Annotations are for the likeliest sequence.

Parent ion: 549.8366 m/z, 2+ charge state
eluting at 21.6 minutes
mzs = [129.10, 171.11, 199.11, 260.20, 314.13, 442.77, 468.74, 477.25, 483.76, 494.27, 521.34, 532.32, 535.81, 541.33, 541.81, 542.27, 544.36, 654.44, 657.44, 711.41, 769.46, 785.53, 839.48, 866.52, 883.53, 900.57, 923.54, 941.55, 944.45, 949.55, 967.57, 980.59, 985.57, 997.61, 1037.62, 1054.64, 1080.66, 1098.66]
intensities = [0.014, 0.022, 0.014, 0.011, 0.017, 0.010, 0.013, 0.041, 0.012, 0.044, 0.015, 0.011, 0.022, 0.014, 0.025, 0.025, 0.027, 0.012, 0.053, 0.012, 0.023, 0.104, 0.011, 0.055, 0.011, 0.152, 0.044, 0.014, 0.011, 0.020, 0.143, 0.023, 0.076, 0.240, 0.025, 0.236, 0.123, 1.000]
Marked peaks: y2 = 260.20 | y4 = 544.36 | y5 = 657.44 | y6 = 785.53 | y7 = 900.57 | y8 = 997.61 | b2 = 199.11 | b3 = 314.13 | b6 = 711.41 | b7 = 839.48 | b8 = 967.57 | y7-NH3 = 883.53 | y8-NH3 = 980.59 | b8-H2O = 949.55 | a2 = 171.11 | precursor = 1098.66
Peptide: TPDKLRQKL - 99%
Modifications: none | Elemental formula: C48H87N15O14 | Calculated mass: 1097.6557 Da | Precursor mass error: +2.7 ppm | Matched intensity: 68%

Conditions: Material from Homo sapiens was analysed. Experimental condition: strain: C1R.B*07:02; material: B-lymphoblastoid cells; genotype: transfected with HLA-B*07:02; treatment: uninfected; extract: HLA class I peptides immunopurified with W6/32 antibody; fraction: pool 9. The peptides were measured without protease digestion. MS instrument: Q Exactive.